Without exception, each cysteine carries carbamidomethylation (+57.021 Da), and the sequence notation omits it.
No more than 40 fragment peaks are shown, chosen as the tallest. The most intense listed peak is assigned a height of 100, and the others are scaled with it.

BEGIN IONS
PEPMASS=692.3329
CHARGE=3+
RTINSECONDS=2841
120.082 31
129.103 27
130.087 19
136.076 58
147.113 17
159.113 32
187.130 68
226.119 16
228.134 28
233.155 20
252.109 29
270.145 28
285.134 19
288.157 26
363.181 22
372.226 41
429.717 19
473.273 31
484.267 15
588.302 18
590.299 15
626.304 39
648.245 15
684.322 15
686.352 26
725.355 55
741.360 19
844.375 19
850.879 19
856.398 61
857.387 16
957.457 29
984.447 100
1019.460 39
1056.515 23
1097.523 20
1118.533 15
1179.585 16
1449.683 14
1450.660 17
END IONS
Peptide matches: {"INFHNPYAVYMHDTPQK": 0.99}
Mass error: +1.8 ppm | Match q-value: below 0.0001 | Neutral mass: 2073.977 Da
What each peak is:
mz,ion
120.082,immonium F
129.103,y1-H2O
130.087,y1-NH3
136.076,immonium Y
147.113,y1
226.119,int(PQ)
228.134,b2
252.109,int(HN)
285.134,int(FH)
363.181,y6++
372.226,y3
473.273,y4
588.302,y5
626.304,b5
725.355,y6
856.398,y7
957.457,b8
1019.460,y8
1056.515,b9
1118.533,y9
1449.683,y12

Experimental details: The sample is from Brucella abortus. Conditions of this sample: strain: 104-M; material: cells. Protein cleavage by trypsin. Spectra from Q Exactive.